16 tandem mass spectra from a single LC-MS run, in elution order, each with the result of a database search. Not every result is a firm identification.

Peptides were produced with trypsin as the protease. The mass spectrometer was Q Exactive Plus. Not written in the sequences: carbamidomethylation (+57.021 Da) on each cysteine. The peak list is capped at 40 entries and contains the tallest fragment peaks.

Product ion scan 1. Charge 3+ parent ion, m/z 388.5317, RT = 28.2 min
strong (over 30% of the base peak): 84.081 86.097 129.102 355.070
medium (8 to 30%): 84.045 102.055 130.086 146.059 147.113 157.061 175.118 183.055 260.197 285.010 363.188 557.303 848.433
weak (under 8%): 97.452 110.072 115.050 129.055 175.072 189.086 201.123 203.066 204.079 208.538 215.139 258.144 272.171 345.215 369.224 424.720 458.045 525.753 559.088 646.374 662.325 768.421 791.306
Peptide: ISDSDKEELK, probability 90%
Chemical formula: C48H82N12O21
Annotated peaks: Imm-L/I (86.097); Imm-K-NH3 (84.081); y1-H2O (129.102); y1 (147.113); y1-NH3 (130.086); y2 (260.197); Imm-E (102.055); Imm-E-H2O (84.045); y7 (848.433); y5 (646.374); SD internal (203.066); SD-CO internal (175.072); KE internal (258.144); b2 (201.123); y9++ (525.753); y7++ (424.720)

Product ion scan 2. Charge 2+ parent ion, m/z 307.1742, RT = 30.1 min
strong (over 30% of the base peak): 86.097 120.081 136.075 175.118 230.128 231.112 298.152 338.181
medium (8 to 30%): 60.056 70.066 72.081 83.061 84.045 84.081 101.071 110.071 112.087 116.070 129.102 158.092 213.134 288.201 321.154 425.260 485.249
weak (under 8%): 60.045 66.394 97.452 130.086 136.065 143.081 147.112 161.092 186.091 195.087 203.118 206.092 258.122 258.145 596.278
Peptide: unassigned

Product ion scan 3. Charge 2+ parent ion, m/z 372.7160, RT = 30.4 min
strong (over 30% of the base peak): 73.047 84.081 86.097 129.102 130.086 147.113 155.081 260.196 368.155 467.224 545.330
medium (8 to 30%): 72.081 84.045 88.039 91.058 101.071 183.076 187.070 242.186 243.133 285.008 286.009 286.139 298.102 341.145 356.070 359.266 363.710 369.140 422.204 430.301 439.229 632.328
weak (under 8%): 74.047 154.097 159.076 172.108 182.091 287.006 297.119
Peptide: QADAVLK, probability 95%
Chemical formula: C32H57N9O11
Annotated peaks: Imm-L/I (86.097); y1 (147.113); y2 (260.196); y1-H2O (129.102); Imm-K-NH3 (84.081); y1-NH3 (130.086); b4-H2O (368.155); b5-H2O (467.224); y5 (545.330); b4-NH3 (369.140); precursor-H2O++ (363.710); b2-NH3 (183.076); b3-NH3 (298.102); Imm-V (72.081); y3 (359.266); Imm-Q-NH3 (84.045); y4 (430.301); DAV internal (286.139); a1 (101.071); AD internal (187.070); y2-H2O (242.186); Imm-D (88.039); b3-H2O (297.119); a2 (172.108); AD-CO internal (159.076); b2-H2O (182.091)

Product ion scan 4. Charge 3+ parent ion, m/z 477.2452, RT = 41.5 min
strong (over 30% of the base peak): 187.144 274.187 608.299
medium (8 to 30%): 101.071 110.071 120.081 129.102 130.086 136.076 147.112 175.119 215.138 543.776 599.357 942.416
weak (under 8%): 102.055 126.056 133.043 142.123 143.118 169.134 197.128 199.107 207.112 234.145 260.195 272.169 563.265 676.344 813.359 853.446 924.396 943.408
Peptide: TLEGCNRPVEVR, probability 90%
Chemical formula: C58H100N20O20S
Annotated peaks: a2 (187.144); y2 (274.187); y10++ (608.299); y1 (175.119); b2 (215.138); y9++ (543.776); y5 (599.357); b2-H2O (197.128); Imm-E (102.055); Imm-C(cam) (133.043)

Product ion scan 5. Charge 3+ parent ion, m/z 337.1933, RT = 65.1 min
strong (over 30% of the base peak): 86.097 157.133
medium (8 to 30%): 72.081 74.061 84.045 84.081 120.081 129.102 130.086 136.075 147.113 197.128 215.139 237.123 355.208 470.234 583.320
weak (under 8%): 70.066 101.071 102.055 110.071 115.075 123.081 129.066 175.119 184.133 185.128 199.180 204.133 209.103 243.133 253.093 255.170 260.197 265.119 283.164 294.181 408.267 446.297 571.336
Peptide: ALEILDHAK, probability 65%
Annotated peaks: Imm-L/I (86.097); a2 (157.133); Imm-K-NH3 (84.081); y1-H2O (129.102); y1 (147.113); LE-CO internal (215.139); y5 (583.320); Imm-E-H2O (84.045); y1++ (74.061); y3 (355.208); y4 (470.234); y1-NH3 (130.086); LE internal (243.133); DH internal (253.093); Imm-H (110.071); HA internal (209.103); b2 (185.128); Imm-E (102.055)

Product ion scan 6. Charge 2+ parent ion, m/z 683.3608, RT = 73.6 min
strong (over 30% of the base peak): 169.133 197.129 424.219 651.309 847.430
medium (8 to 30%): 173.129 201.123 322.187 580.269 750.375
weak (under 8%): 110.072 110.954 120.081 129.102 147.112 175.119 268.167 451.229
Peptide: KTETRVEEAFR, probability 75%
Annotated peaks: y5 (651.309); y6 (750.375); y2 (322.187); Imm-F (120.081); y1 (175.119)

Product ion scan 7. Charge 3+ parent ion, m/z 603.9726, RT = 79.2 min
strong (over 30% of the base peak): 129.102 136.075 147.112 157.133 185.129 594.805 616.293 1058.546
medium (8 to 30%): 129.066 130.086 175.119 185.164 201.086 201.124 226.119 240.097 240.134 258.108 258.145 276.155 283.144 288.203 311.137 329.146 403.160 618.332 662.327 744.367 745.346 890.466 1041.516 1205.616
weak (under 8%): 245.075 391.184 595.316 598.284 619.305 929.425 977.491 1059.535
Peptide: LAEQYFSNIKPQDEK, probability 99%
Chemical formula: C81H124N20O27
Annotated peaks: y5 (616.293); y1-H2O (129.102); a2 (157.133); Imm-Y (136.075); b2 (185.129); y1 (147.112); y9 (1058.546); y2 (276.155); y2-H2O (258.145); EQ internal (258.108); y1-NH3 (130.086); y10 (1205.616); AEQ internal (329.146); EQ-H2O internal (240.097); AE internal (201.086); YF-CO internal (283.144); PQ internal (226.119); YF internal (311.137); y9-NH3 (1041.516); y3 (391.184); y5-H2O (598.284); DE internal (245.075)

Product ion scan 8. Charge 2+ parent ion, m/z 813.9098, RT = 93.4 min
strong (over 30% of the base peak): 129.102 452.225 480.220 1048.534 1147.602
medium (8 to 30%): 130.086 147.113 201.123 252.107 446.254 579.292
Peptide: DLNHVCIISEEGIK, probability 90%
Chemical formula: C69H115N19O24S
Annotated peaks: y9 (1048.534); y10 (1147.602); b4 (480.220); y1-H2O (129.102); a4 (452.225); a2 (201.123); b5 (579.292); y1-NH3 (130.086); NH internal (252.107); y1 (147.113)

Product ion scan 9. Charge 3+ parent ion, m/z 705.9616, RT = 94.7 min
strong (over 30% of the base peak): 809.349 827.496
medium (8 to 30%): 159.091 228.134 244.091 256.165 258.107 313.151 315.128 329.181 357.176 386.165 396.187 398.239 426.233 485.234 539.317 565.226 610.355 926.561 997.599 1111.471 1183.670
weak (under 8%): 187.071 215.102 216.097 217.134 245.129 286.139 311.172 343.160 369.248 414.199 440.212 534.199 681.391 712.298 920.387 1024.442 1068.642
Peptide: GDAICTGSGWSSQPFCEEK, probability 90%
Chemical formula: C88H130N24O33S2
Annotated peaks: y6 (809.349); b3 (244.091); y4 (565.226); b4 (357.176); a4 (329.181); Imm-W (159.091); y9 (1111.471); SQP internal (313.151); PFCE internal (534.199); y5 (712.298); y7-NH3 (920.387); y8 (1024.442); a3 (216.097)

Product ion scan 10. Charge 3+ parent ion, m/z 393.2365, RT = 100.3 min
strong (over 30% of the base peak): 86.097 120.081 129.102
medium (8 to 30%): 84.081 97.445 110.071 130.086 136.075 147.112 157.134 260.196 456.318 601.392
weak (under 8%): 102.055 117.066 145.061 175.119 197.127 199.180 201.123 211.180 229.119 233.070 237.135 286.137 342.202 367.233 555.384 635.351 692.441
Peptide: SGDLLHVPVIK, probability 95%
Chemical formula: C54H92N14O15
Annotated peaks: Imm-L/I (86.097); y1-H2O (129.102); Imm-K-NH3 (84.081); Imm-H (110.071); y4 (456.318); y1-NH3 (130.086); y1 (147.112); y2 (260.196); b2 (145.061); DL-CO internal (201.123); a2 (117.066); y6 (692.441); VP internal (197.127); y5 (555.384); GDL internal (286.137); DLL internal (342.202); HV internal (237.135); DL internal (229.119)

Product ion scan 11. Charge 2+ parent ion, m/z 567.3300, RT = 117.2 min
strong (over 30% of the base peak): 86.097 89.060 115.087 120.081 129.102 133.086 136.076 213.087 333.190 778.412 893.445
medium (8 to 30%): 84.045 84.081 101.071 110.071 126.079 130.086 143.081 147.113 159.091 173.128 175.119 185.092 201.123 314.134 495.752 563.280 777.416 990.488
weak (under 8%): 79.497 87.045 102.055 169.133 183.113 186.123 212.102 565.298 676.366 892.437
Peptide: no reliable match

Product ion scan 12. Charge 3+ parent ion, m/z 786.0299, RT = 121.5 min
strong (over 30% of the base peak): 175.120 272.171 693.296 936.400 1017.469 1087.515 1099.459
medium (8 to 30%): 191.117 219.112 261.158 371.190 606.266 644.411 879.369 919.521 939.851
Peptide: LTESPCALVASQYGWSGNMER, probability 90%
Chemical formula: C100H154N28O34S2
Annotated peaks: y8 (936.400); y1 (175.120); y9 (1099.459); y6 (693.296); y7 (879.369); y5 (606.266)

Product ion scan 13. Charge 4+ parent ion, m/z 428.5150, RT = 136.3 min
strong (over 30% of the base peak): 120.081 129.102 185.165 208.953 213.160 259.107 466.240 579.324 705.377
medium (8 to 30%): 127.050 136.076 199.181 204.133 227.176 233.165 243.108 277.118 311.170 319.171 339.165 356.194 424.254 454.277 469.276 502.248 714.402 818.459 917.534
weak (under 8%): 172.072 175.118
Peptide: no reliable match

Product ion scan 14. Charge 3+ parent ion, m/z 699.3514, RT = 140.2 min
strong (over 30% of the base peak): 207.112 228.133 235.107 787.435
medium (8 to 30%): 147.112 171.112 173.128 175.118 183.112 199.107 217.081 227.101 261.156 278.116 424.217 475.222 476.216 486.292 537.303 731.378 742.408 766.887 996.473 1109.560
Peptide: AYSELSDGPEFIHILYNK, probability 90%
Chemical formula: C97H142N22O30
Annotated peaks: a2 (207.112); y6 (787.435); b2 (235.107); SE internal (217.081); y4 (537.303); PE-CO internal (199.107); y1 (147.112); y13++ (766.887); PE internal (227.101); y3 (424.217); y2 (261.156)

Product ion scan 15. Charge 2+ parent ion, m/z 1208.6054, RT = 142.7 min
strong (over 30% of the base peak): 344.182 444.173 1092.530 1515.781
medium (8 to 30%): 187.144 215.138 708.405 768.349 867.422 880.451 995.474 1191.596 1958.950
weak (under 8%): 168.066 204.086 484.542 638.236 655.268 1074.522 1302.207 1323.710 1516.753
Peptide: unidentified

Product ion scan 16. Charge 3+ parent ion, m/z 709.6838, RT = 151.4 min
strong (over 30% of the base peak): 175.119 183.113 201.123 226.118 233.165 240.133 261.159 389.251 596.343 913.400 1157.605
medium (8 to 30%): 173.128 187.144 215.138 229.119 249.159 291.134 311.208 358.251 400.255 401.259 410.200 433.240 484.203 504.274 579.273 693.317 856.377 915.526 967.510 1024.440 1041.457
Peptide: none found